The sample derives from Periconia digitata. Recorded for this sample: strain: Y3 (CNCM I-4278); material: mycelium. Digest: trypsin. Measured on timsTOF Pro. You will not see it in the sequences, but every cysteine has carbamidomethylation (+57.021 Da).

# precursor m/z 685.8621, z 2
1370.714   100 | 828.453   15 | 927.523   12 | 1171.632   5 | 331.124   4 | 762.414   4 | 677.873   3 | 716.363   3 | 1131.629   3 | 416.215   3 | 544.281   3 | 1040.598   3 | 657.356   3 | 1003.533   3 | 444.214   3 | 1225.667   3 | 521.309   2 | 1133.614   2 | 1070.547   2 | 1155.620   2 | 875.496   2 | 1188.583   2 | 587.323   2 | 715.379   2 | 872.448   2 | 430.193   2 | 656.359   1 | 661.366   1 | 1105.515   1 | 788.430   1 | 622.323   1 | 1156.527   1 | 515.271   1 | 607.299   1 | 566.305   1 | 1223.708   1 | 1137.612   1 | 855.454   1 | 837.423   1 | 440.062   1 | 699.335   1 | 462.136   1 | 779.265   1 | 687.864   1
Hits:
* SGADIVIEERPGK, 99%
Mods: none | Molecular formula: C58H99N17O21 | Error: -7.7 ppm | Matched intensity: 23% | Backbone bonds with an ion: 6 of 12 | Protein: Methylthioribose-1-phosphate isomerase (MRI1, A0A9W4URF0) | Residues: 296-308 | Organism: Periconia digitata
Peaks accounted for: 715.38 y6, 828.45 y7 +I, 927.52 y8 +V, 1040.60 y9 +I, 1155.62 y10 +D, 331.12 b4, 444.21 b5 +I, 656.36 b7 +VI, 1070.55 b10 +EER, 1137.61 y10-H2O, 416.22 a5